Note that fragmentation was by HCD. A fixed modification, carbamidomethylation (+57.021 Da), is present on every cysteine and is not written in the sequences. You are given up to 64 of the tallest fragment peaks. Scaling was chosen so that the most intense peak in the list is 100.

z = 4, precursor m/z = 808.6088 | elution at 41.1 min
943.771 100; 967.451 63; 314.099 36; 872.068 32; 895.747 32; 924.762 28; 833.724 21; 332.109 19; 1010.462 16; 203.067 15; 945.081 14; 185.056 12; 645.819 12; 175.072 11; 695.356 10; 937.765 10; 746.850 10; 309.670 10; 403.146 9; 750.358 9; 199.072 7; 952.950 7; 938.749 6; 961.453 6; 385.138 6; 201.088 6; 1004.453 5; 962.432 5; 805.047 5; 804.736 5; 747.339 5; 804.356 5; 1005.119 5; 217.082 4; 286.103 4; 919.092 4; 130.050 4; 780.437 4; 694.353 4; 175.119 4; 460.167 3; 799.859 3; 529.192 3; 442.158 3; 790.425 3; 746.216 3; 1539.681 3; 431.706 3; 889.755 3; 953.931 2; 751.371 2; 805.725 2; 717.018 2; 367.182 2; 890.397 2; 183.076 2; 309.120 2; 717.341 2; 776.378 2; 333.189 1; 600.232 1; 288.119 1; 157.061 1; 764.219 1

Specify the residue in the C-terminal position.
Arginine, R.

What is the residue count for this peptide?
Residues: 30.

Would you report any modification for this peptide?
None.

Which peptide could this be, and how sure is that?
{"DSEAGSADSYTSRPSLDSDVSLEEDRESAR": 0.99}

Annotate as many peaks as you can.
175.119 = y1, 333.189 = y3, 309.670 = y5^2, 367.182 = y6^2, 431.706 = y7^2, 645.819 = y11^2, 746.850 = y13^2, 804.356 = y14^2, 952.950 = y17^2, 750.358 = y20^3, 833.724 = y22^3, 872.068 = y23^3, 895.747 = y24^3, 924.762 = y25^3, 943.771 = y26^3, 967.451 = y27^3, 1010.462 = y28^3, 203.067 = b2, 332.109 = b3, 403.146 = b4, 460.167 = b5, 185.056 = b2-H2O, 314.099 = b3-H2O, 385.138 = b4-H2O, 442.158 = b5-H2O, 529.192 = b6-H2O, 600.232 = b7-H2O, 175.072 = a2, 183.076 = EA-H2O internal, 199.072 = SE-H2O internal, 201.088 = EA internal, 217.082 = SE internal, 288.119 = SEA internal